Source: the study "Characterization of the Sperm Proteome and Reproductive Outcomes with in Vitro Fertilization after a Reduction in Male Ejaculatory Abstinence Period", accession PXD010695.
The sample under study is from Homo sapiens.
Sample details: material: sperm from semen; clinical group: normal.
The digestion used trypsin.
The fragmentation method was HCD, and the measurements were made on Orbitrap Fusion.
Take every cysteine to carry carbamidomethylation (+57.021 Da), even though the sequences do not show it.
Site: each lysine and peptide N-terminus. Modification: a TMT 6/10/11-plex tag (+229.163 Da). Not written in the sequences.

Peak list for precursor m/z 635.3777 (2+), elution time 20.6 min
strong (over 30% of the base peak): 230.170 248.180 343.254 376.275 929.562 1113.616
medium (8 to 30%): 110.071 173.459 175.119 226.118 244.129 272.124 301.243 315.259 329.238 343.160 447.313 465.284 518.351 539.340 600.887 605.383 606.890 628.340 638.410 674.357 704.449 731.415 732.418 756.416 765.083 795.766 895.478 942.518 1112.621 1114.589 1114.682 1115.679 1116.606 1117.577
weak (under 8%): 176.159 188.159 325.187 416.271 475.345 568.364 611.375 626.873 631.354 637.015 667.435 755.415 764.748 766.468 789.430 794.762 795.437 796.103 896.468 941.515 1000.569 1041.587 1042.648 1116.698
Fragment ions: [(230.170, "whole tag"), (301.243, "a1"), (329.238, "b1"), (376.275, "y1"), (416.271, "b2"), (539.340, "y2"), (731.415, "b5"), (755.415, "y4"), (941.515, "y6")]
Match: VSVTDYK
Posterior probability: 90%
Also possible: none found
Monoisotopic mass: 1268.7382 Da
Precursor error: +2.1 ppm
Species: Homo sapiens
Neutral mass: 1268.741 Da
Residues the ladder does not order: T4-D5